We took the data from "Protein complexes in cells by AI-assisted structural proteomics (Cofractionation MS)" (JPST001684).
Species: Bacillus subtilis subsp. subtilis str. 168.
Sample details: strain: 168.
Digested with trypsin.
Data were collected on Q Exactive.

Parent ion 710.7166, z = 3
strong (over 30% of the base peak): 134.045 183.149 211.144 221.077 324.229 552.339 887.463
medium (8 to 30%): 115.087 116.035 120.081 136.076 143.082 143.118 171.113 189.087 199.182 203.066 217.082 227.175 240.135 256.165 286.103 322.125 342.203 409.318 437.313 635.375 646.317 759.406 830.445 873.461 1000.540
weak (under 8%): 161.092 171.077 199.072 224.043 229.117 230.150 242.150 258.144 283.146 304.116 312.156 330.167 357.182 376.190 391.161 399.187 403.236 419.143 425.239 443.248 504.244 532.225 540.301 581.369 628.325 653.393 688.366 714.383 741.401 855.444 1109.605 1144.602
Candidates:
1. AALFDQLAGISGIPILLDTSD, 99%
Calculated mass: 2129.1256 Da; Precursor mass error: +1.1 ppm; Source protein: NAD-dependent malic enzyme 1 (mleA, P54572); Species: Bacillus subtilis
Annotation:
- a2, 115.087
- y1-H2O, 116.035
- imm. F, 120.081
- y1, 134.045
- b2, 143.082
- y2-H2O, 203.066
- y2, 221.077
- int(GIS-H2O), 240.135
- int(LAG), 242.150
- b3, 256.165
- int(GIS), 258.144
- y3-H2O, 304.116
- int(LDT-H2O), 312.156
- y3, 322.125
- int(IPI), 324.229
- int(LDT), 330.167
- int(LLD), 342.203
- int(LFD), 376.190
- int(FDQ), 391.161
- b4, 403.236
- y4-H2O, 419.143
- int(IPIL), 437.313
- int(LLDT), 443.248
- int(LFDQ), 504.244
- y5-H2O, 532.225
- int(PILLD), 552.339
- b6, 646.317
- b7-H2O, 741.401
- b7, 759.406
- b8, 830.445
- y8-H2O, 855.444
- y8, 873.461
- b9, 887.463
- b10, 1000.540
- b12, 1144.602